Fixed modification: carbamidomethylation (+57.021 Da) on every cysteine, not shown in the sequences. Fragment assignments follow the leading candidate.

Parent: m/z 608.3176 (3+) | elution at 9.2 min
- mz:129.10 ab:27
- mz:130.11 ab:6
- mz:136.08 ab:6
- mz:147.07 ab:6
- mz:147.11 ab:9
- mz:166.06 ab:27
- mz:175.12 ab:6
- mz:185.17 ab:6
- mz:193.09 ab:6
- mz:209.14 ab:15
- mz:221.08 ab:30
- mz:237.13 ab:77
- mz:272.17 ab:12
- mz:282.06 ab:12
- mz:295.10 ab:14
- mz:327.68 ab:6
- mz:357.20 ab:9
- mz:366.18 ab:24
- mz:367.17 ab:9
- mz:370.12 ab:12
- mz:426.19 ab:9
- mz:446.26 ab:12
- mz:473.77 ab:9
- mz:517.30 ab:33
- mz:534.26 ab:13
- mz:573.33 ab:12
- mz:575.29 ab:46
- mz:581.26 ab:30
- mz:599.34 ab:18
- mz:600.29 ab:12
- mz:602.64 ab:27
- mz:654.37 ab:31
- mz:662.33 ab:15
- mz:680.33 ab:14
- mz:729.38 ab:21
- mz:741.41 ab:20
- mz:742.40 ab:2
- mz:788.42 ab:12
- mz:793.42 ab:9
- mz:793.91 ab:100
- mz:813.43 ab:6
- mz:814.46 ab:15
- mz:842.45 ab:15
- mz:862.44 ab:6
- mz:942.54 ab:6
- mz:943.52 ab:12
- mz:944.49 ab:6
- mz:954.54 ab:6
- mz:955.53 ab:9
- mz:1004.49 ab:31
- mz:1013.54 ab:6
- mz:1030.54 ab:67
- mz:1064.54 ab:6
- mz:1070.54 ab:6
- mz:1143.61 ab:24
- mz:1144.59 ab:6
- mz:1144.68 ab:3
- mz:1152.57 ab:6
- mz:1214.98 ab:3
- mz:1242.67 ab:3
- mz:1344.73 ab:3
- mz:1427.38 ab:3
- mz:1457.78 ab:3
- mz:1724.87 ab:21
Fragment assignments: 175.12 (y1); 517.30 (y5); 654.37 (y6); 327.68 (y6(2+)); 741.41 (y7); 842.45 (y8); 1030.54 (y10); 1143.61 (y11); 1242.67 (y12); 1457.78 (y14); 729.38 (y14(2+)); 793.91 (y15(2+)); 862.44 (y16(2+)); 575.29 (y16(3+)); 237.13 (b2); 366.18 (b3); 581.26 (b5); 680.33 (b6); 793.42 (b7); 662.33 (b6-H2O); 1064.54 (b10-H2O); 1152.57 (b11-NH3); 209.14 (a2); 602.64 (p-NH3(3+)); 367.17 (int(HAGT))
Rank 1: VHENTVISTTSHAGTIR [99%]
Modified residues: none | Elemental formula: C76H127N25O27 | Calculated monoisotopic mass: 1821.9333 Da | Cleavages seen: 11 of 16 | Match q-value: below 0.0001 | Precursor neutral mass: 1821.931 Da | Residues the ladder does not order: N4-T5, S8-T9, A13-I16

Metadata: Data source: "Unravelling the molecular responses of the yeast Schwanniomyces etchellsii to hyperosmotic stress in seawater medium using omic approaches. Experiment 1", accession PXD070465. Conditions of this sample: organism: Schwanniomyces etchellsii; strain: CECT 11406; material: yeast cells. Digestion enzyme: trypsin. These spectra were measured on TripleTOF 6600+.